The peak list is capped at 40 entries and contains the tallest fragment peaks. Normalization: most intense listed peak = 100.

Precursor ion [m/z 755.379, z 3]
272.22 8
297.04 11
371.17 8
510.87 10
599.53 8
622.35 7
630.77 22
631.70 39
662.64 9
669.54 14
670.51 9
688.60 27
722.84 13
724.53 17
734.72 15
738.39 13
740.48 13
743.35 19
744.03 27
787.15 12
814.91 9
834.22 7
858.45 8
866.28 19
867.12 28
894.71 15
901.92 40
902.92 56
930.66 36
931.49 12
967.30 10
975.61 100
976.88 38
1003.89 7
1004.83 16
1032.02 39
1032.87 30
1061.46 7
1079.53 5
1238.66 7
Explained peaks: -
Peptide call: none found
Observed mass: 2263.115 Da

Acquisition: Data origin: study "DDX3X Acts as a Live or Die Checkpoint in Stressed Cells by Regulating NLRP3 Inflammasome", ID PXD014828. The sample was taken from Mus musculus. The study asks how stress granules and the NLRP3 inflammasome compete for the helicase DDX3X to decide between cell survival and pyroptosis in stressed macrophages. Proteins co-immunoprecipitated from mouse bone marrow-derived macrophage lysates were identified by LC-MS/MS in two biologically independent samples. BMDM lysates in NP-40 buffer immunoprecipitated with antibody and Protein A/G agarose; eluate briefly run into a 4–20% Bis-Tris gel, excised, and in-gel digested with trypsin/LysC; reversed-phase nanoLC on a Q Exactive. Conditions of this sample: material: bone marrow-derived macrophages; extract: antibody immunoprecipitate, in-gel trypsin/LysC digest. Enzyme used for proteolysis: trypsin. Recorded on Q Exactive. Expect fragment mass errors of up to 0.5 m/z.